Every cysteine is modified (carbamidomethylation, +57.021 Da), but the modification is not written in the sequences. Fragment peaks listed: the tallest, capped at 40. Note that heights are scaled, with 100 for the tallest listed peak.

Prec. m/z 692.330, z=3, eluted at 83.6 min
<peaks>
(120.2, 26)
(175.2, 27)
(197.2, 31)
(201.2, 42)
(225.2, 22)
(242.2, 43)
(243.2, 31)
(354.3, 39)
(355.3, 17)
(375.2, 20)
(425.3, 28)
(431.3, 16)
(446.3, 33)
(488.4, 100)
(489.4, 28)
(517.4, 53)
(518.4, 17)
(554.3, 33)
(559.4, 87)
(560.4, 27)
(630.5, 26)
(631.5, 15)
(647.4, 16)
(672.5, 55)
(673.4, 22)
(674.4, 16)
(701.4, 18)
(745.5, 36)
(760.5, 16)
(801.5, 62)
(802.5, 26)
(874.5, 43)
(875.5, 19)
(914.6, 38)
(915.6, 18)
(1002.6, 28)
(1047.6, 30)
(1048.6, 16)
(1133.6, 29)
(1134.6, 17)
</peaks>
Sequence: [Gln->pyro-Glu]-QLEAEFLQMQEDLAAAER, very high
Mods: cyclisation to pyroglutamate on the N-terminus
Monoisotopic mass: 2073.9677 Da
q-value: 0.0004
Protein: Uncharacterized protein (A0A913XA20)
Protein positions: 1680-1697
Protein's organism: Exaiptasia diaphana
Observed mass: 2073.968 Da
Order not fixed by the main ion series: Q1-L2, L7-Q8, A16-E17
Marked peaks: {"immonium F": 120.2, "y1": 175.2, "a2": 197.2, "b2": 225.2, "b3": 354.3, "y3": 375.2, "b4": 425.3, "y4": 446.3, "y5": 517.4, "y5 isotope": 518.4, "b5": 554.3, "y6": 630.5, "b6": 701.4, "y7": 745.5, "y8": 874.5, "y8 isotope": 875.5, "a8": 914.6, "y9": 1002.6, "y10": 1133.6, "y10 isotope": 1134.6}

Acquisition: Material from Exaiptasia diaphana was analysed. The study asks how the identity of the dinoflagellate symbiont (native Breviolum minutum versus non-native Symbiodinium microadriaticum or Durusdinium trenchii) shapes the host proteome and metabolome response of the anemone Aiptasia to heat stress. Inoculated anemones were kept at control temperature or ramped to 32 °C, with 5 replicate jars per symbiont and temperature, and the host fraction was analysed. Sample details: material: host tissue fraction (symbionts removed). Enzyme: trypsin. The instrument in this experiment was Orbitrap Fusion Lumos; ions were fragmented by HCD. Fragment masses are of low resolution, good to about 0.5 m/z.